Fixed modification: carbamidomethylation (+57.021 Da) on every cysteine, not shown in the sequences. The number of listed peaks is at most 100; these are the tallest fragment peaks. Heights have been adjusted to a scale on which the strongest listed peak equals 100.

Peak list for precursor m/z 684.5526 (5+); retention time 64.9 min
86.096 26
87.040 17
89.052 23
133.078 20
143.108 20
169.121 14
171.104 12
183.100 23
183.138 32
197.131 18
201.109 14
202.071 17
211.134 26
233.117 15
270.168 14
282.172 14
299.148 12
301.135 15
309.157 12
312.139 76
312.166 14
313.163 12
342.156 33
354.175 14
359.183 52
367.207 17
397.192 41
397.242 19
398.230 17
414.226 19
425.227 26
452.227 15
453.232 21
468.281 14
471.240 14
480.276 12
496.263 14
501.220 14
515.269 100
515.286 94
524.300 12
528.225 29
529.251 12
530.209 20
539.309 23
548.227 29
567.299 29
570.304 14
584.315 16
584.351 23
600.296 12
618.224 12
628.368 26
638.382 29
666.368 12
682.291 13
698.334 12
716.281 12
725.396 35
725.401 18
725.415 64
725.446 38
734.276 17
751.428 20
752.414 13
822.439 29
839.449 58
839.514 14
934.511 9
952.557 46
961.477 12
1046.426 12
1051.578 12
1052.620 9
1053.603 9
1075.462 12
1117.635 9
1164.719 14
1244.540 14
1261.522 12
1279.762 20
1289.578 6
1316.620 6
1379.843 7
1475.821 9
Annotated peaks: 515.29 y5+; 628.37 y6+ +L; 952.56 y9+ +LNP; 1164.72 y11+ +IV; 1279.76 y12+ +D; 584.35 b6+; 822.44 y8-NH3+; 86.10 imm. L/I
Proposed sequence: GIVSNIVPVADMPYTADGEPIDIVLNPLGVPSR (confidence 0.55)
Observed mass: 3417.727 Da

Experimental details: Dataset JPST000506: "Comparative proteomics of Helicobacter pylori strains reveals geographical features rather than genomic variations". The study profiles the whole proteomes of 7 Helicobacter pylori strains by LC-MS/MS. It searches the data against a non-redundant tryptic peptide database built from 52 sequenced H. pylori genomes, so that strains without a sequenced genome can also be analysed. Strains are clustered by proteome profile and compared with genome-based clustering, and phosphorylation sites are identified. Sample details: organism: Helicobacter pylori. Digested with trypsin.